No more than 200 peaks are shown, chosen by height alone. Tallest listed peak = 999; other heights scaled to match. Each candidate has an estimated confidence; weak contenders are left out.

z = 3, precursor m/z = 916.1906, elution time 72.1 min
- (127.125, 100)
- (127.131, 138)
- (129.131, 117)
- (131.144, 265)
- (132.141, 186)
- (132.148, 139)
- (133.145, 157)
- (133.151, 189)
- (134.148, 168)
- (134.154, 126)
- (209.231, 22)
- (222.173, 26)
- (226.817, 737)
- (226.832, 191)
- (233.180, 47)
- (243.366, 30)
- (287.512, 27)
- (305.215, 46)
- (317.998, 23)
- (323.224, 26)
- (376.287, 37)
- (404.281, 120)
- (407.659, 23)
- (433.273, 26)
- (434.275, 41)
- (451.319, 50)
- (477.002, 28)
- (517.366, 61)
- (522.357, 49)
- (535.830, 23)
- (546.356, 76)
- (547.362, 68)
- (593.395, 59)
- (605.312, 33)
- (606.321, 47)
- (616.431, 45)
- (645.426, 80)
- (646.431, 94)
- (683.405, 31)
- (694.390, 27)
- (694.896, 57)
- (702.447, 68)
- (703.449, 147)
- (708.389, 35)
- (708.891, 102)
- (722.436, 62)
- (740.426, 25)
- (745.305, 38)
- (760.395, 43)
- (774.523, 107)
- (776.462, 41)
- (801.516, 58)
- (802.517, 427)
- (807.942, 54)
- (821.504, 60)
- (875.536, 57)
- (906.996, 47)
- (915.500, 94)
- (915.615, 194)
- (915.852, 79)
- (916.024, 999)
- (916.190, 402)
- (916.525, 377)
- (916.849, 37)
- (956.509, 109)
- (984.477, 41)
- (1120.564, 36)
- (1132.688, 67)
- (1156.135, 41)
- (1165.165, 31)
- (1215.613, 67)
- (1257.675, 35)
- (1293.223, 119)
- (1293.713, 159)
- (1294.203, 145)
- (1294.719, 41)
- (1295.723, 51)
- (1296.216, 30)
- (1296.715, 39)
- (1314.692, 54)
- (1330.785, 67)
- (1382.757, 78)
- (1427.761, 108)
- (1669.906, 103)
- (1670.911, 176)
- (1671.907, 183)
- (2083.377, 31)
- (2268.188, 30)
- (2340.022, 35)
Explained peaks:
ion	m/z
y1 +K[TMTpro]	451.319
y2 +A	522.357
y3 +A	593.395
y4 +E	722.436
y5 +V	821.504
y8 +PTI	1132.688
y10 +PT	1330.785
b2 +[TMTpro]-WD	606.321
b6	984.477
b7 2+ +K[TMTpro]	708.891
b9 2+ +PT	807.942
b11 2+ +PT	906.996
prec 3+	916.190
whole tag	305.215
tag reporter	127.125
tag reporter	127.131
tag reporter	129.131
tag reporter	131.144
tag reporter	132.141
tag reporter	132.148
tag reporter	133.145
tag reporter	133.151
tag reporter	134.148
tag reporter	134.154
prec 3+ isotope	916.525
Rank 1: [TMTpro]-WDASGYK[TMTpro]PTPTIVEAAK[TMTpro] - good
Formula: C108[13C]21H203N23[15N]6O35; Error: -0.8 ppm; Bond coverage: 10 of 16; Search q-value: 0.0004; From protein: Schlafen group 3-like DNA/RNA helicase domain-containing protein (Bd2676, Q6MJU2); Location: 176-192; Measured neutral mass: 2745.550 Da; Order not shown by the fragments: W1-D2, A3-Y6, P8-T9, P10-T11
Probably mixed in: [TMTpro]-VLVC[Carbamidomethyl]VPVGATQVER/2 at m/z 916.02, with b2 517.366, b3 616.431, y7 760.395, b4 776.462, b5 875.536, y9 956.509, y11 1215.613, y13 1427.761

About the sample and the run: The biological source of the sample is Bdellovibrio bacteriovorus HD100. Experimental condition: strain: HD100 and K-12 MG1655; material: cell pellet; genotype: wild type; medium: Ca/HEPES buffer. For digestion, trypsin was used. Instrument used: Orbitrap Fusion Lumos.